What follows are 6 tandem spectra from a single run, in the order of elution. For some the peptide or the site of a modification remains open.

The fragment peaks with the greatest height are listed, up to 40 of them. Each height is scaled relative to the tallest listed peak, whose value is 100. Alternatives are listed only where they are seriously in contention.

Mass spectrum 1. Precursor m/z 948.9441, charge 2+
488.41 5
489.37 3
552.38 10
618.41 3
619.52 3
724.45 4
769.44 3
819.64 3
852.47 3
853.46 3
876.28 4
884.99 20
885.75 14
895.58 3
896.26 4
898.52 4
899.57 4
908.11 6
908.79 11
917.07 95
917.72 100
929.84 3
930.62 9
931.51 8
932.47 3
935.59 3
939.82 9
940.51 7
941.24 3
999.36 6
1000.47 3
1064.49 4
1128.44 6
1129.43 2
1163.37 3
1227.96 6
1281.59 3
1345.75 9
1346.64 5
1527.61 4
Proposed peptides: no reliable match

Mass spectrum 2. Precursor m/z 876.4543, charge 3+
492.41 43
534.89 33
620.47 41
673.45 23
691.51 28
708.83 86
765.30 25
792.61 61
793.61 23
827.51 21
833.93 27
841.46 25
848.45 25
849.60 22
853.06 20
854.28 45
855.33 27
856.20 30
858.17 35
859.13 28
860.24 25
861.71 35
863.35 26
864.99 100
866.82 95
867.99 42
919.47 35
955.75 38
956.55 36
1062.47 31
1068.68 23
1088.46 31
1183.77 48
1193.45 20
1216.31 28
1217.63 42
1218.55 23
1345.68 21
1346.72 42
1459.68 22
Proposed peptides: {"EIFDSRGNPTVEVDLYTAKGLFR": "99%"}
PTMs: none | Matched intensity: 39% | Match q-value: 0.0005
Matched peaks: 492.41 y4+, 534.89 y9++, 620.47 y5+, 673.45 b12++ or y6-H2O+, 691.51 y6+, 708.83 y19+++, 792.61 y7+, 793.61 y7+ M+1, 919.47 b8+, 955.75 y8+, 1062.47 y19++, 1068.68 y9+, 1183.77 y10+, 1193.45 y21++, 1345.68 b12+

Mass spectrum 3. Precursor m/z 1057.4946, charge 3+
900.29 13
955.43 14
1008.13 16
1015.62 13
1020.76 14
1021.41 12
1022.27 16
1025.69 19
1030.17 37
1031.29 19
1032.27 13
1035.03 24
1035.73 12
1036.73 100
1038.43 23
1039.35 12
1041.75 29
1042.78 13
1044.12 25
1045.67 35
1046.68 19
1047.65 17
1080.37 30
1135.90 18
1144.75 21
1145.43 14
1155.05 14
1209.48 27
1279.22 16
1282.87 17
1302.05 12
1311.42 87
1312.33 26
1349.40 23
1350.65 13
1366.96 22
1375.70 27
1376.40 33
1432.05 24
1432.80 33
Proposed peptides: {"FC(+57.02)LEGM(+15.99)EESGSEGLDELIFAQKDKFFK": "90%"}
PTMs: carbamidomethylation on C2 and oxidation on M6 | Matched intensity: 38% | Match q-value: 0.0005 | From protein: Cytosolic non-specific dipeptidase (Cndp2, Q9D1A2)
Matched peaks: 900.29 y15++, 1008.13 y17++, 1036.73 y18++, 1080.37 y19++ or b19++, 1144.75 y20++, 1209.48 y21++, 1282.87 y22++, 1311.42 y23++, 1375.70 y24++, 1432.05 y25++

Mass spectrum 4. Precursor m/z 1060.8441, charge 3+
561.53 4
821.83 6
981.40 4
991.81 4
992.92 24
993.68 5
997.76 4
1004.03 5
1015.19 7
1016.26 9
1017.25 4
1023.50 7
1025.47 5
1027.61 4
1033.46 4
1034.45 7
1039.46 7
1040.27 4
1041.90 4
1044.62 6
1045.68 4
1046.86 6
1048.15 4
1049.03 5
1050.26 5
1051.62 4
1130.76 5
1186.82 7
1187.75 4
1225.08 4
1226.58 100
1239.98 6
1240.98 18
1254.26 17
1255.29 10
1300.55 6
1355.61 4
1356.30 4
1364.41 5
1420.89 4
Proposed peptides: {"NPELQNLLLDDFFKSAVDNC(+57.02)QDSWRR": "60%"}
Matched peaks: 1016.26 y16++, 1186.82 y19++, 1364.41 y22++, 1420.89 y23++

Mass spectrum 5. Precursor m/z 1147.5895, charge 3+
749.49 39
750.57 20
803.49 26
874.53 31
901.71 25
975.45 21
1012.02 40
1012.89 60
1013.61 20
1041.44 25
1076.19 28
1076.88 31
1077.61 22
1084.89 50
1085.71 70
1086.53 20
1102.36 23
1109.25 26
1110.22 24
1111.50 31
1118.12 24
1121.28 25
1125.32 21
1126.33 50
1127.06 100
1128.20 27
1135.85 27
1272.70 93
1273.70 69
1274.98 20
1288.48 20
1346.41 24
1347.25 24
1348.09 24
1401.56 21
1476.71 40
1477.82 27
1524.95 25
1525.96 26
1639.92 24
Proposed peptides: {"DSAGQKGTGKWTAISALEYGM(+15.99)PVTLIGEAVFAR": "90%"}
PTMs: oxidation on M21 | Matched intensity: 42% | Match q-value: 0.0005 | From protein: 6-phosphogluconate dehydrogenase, decarboxylating (Pgd, Q9DCD0)
Matched peaks: 749.49 y7+, 750.57 y7+ M+1, 901.71 b18++, 975.45 y9+, 1076.19 b21-H2O++, 1076.88 y20++ or y10+, 1084.89 b21++, 1109.25 y32+++, 1272.70 y12+, 1273.70 y12+ M+1, 1288.48 b13+, 1401.56 b14+, 1476.71 y14+, 1477.82 y14+ M+1, 1524.95 b30++, 1639.92 y15+

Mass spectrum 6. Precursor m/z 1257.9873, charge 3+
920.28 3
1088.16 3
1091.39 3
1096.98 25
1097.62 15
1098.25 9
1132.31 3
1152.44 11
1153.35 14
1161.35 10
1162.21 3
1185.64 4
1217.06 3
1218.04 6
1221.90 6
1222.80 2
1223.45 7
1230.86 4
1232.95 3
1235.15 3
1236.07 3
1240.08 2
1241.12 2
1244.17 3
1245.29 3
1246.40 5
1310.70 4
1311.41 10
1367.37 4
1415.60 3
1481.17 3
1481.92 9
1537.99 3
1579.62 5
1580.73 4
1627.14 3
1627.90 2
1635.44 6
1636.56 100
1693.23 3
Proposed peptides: {"ISTSLPVLDLIDAIQPGSINYDLLKTENLDDEEK": "90%"}
PTMs: none | Matched intensity: 14% | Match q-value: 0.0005 | From protein: Plastin-2 (Lcp1, Q61233)
Matched peaks: 1096.98 y19++, 1161.35 y20++, 1367.37 y24++, 1481.17 y26++, 1537.99 y27++

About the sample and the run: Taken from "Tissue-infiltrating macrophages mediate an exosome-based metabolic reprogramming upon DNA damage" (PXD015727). The sample originates from Mus musculus. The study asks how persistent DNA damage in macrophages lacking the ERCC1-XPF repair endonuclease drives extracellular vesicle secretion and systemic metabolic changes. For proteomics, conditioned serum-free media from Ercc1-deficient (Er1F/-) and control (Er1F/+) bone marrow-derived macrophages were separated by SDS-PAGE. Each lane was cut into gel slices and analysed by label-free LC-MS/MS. Sample conditions: run type: fraction series; material: bone marrow-derived macrophage conditioned medium; medium: serum-free medium; time: 24 hours culture; extract: SDS-PAGE gel slices, in-gel trypsin digest. Digestion of the proteins employed trypsin. MS instrument: LTQ Orbitrap. MS2 resolution: low (0.5 m/z tolerance).